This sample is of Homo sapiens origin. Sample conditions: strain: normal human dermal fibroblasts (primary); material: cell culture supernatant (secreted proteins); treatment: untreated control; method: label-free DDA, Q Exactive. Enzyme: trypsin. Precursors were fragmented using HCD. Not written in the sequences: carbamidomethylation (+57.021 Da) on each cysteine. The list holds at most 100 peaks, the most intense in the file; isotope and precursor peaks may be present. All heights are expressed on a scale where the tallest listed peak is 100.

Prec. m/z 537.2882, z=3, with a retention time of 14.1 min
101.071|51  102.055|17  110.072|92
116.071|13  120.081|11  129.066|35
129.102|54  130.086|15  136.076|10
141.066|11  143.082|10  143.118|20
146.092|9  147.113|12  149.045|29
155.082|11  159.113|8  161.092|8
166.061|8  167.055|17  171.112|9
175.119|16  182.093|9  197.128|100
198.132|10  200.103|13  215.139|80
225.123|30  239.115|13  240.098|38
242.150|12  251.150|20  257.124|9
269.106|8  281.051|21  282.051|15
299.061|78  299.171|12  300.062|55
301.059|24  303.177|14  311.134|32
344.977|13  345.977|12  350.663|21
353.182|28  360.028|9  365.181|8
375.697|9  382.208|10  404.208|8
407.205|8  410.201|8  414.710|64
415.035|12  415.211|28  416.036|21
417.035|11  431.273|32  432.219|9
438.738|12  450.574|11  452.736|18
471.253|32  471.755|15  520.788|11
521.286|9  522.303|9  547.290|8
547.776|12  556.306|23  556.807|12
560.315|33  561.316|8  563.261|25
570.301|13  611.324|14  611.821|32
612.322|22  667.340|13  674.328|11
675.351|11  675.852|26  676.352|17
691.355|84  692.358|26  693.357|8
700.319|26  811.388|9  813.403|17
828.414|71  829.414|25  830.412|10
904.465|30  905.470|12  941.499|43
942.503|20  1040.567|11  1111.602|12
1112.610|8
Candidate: ELQQAVLHMEQRK
Certainty: 0.99
Close rivals: nothing close
Formula: C68H116N22O21S
Mass error: +1.3 ppm
Share of listed intensity explained: 55%
From protein: Nucleobindin-1 (NUCB1, Q02818)
Organism: Homo sapiens
Measured neutral mass: 1608.843 Da
Order taken from the database: E1-Q4, Q11-R12
Marked peaks:
* 101.071 = imm Q
* 102.055 = a1
* 110.072 = imm H
* 129.102 = y1-H2O
* 130.086 = y1-NH3
* 143.118 = int. AV-CO
* 147.113 = y1
* 171.112 = int. AV
* 200.103 = int. QA
* 215.139 = a2
* 225.123 = b2-H2O
* 242.150 = int. LQ
* 251.150 = int. LH
* 257.124 = int. QQ
* 269.106 = int. HM
* 299.171 = int. QAV
* 353.182 = b3-H2O
* 414.710 = y6^2+
* 415.211 = y6^2+ M+1
* 431.273 = y3
* 471.253 = y7^2+
* 471.755 = y7^2+ M+1
* 520.788 = y8^2+
* 521.286 = y8^2+ M+1
* 556.306 = y9^2+
* 556.807 = y9^2+ M+1
* 560.315 = y4
* 561.316 = y4 M+1
* 611.324 = y10-H2O^2+
* 611.821 = y10-NH3^2+
* 612.322 = y10-NH3^2+ M+1
* 674.328 = y5-NH3
* 675.852 = y11-NH3^2+
* 676.352 = y11-NH3^2+ M+1
* 691.355 = y5
* 692.358 = y5 M+1
* 693.357 = y5 M+2
* 811.388 = y6-NH3
* 828.414 = y6
* 829.414 = y6 M+1
* 830.412 = y6 M+2
* 941.499 = y7
* 942.503 = y7 M+1
* 1040.567 = y8
* 1111.602 = y9
* 1112.610 = y9 M+1